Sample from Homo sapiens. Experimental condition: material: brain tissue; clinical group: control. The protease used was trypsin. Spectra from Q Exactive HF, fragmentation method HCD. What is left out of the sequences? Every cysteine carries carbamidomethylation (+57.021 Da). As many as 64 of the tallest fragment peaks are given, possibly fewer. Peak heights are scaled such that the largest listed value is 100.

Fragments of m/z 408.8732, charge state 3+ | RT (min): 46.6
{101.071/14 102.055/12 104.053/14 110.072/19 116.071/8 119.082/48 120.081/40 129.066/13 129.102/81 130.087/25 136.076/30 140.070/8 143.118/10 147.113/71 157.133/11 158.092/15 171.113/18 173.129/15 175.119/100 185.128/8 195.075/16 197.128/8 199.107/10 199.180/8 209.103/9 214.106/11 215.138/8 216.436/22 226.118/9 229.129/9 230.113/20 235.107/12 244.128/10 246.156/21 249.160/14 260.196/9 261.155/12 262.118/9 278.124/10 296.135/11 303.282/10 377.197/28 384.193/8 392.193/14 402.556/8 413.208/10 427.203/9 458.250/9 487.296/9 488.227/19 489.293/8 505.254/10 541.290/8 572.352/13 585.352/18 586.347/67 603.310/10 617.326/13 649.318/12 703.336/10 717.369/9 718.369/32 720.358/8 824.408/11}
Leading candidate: KLYEDAQMAR
Estimated confidence: 0.99
Competing matches: none
Modified residues: none; Precursor mass error: +0.7 ppm; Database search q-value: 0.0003; Measured neutral mass: 1223.598 Da
Peak identities: 101.071 immonium Q; 102.055 immonium E; 104.053 immonium M; 136.076 immonium Y; 158.092 y1-NH3; 175.119 y1; 229.129 y2-NH3; 246.156 y2; 377.197 y3; 488.227 y4-NH3; 505.254 y4; 649.318 b5; 703.336 b6-NH3; 720.358 b6